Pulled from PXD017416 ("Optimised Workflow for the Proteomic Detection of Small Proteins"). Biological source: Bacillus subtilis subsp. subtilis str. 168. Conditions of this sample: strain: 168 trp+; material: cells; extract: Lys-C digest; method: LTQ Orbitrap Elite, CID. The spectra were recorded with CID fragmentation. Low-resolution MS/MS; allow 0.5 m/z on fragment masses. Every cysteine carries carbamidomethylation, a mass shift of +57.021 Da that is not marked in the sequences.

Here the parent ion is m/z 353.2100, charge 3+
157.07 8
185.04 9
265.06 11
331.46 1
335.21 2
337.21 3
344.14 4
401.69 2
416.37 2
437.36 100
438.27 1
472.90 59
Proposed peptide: LAAEWLRAK (confident)
Chemical formula: C49H80N14O12 | Mass error: +0.1 ppm | Intensity explained: 88% | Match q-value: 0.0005 | Protein match: UPF0173 metal-dependent hydrolase YtkL (ytkL, Q795U4) | Protein's organism: Bacillus subtilis | Precursor neutral mass: 1056.608 Da
Marked peaks: 337.21 y5 2+, 437.36 y7 2+ +AE, 472.90 y8 2+ +A, 185.04 b2 +LA, 157.07 a2